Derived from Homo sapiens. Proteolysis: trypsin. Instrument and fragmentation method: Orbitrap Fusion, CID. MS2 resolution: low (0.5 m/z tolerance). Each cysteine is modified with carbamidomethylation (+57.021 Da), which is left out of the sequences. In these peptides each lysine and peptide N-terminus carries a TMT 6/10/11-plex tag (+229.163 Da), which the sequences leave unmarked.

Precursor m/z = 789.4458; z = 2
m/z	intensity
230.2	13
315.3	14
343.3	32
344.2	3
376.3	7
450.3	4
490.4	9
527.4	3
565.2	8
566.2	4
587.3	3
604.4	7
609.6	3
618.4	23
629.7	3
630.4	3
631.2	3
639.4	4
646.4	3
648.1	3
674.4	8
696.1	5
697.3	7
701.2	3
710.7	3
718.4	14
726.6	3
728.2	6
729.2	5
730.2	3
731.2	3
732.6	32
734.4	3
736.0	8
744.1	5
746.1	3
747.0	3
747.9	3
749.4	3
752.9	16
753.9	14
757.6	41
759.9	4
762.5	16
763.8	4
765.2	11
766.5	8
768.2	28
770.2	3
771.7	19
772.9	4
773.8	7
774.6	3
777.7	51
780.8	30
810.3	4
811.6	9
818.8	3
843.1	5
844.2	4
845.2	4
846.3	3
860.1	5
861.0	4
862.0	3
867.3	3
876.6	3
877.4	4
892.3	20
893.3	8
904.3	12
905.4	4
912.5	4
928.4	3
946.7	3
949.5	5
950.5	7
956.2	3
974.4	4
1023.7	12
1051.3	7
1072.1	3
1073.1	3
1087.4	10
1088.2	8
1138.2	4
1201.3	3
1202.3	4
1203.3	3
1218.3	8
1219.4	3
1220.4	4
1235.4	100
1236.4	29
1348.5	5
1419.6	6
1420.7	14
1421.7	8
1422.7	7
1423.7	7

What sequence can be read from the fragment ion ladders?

Converting the precursor at m/z 789.4458 (2+) to neutral mass gives 1576.877 Da.

y ions in order from the C-terminus, measured from water plus a proton (19.018):
y1 376.3: +357.3 = K(+229.16)
y2 490.4: +114.1 = N
y3 604.4: +114.0 = N
y4 718.4: +114.0 = N
y5 904.3: +185.9 = W
y ion 1235.4: +331.1 = an unassigned stretch
End of the y ladder to MH+: 342.5 = L/I with the terminal +229.16

b series, reading in from the N-terminus, initial value a proton (1.007):
b1 343.3: +342.3 = L/I with the terminal +229.16
b3 527.4: +184.1 = a gap, perhaps A + L/I, or P + S
b4 674.4: +147.0 = F
b6 974.4: +300.0 = a gap, perhaps H + Y, or N + W
MH+ less water exceeds the last b ion by 585.5, corresponding to an unassigned stretch

These steps get as far as L[184.1 Da]FWNNNK, leaving the gaps open. Each L may be isoleucine.

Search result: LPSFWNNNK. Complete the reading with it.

PS accounts for the 184.1 gap (calc. 184.085).
Peptide mass: 1576.877 Da (calculated).

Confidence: 0.99
Matched peaks: 315.3 is a1, 343.3 is b1, 376.3 is y1, 490.4 is y2, 527.4 is b3, 587.3 is y3-NH3, 604.4 is y3, 618.4 is y8 2+, 674.4 is b4, 718.4 is y4, 780.8 is parent-H2O 2+, 904.3 is y5, 905.4 is y5 isotope, 974.4 is b6, 1235.4 is y8, 1236.4 is y8 isotope